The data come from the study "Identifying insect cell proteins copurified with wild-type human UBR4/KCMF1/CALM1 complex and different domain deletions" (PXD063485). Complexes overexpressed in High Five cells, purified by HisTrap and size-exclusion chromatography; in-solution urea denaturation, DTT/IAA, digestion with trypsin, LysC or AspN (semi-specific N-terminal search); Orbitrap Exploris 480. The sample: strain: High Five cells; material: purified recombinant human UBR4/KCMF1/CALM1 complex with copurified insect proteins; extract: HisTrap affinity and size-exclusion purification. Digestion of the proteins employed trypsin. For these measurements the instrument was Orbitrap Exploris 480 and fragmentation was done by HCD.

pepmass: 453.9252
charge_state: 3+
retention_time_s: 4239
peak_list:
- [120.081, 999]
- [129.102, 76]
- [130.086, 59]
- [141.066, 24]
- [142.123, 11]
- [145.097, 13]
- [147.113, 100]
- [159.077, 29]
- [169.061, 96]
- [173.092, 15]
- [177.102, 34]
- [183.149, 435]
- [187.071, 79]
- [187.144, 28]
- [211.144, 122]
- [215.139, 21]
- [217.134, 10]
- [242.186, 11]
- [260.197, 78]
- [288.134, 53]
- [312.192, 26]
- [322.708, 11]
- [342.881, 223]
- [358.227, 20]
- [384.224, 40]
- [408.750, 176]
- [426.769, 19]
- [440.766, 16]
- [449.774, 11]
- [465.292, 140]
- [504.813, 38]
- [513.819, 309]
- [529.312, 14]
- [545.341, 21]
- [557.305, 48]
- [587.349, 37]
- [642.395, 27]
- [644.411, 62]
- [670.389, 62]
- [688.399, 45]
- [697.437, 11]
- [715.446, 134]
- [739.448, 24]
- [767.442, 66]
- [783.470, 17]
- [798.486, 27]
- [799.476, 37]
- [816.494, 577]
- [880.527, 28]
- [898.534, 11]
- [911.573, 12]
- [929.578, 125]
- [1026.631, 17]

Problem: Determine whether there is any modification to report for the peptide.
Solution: No, nothing to report.

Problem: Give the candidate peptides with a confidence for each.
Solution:
- EGFPITAVREIK: 99%

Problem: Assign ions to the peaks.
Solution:
120.081 → immonium F
129.102 → y1-18
130.086 → y1-17
145.097 → int TA-28
147.113 → y1
159.077 → a2
169.061 → b2-18
173.092 → int TA
183.149 → int PI-28
187.071 → b2
187.144 → int IT-28
211.144 → int PI
215.139 → int IT
242.186 → y2-18
260.197 → y2
312.192 → int PIT
322.708 → y5^2
342.881 → y9^3
358.227 → y6^2
408.750 → y7^2
465.292 → y8^2
504.813 → y9-18^2
513.819 → y9^2
545.341 → y4
587.349 → y10^2
644.411 → y5
697.437 → y6-18
715.446 → y6
798.486 → y7-18
816.494 → y7
911.573 → y8-18
929.578 → y8
1026.631 → y9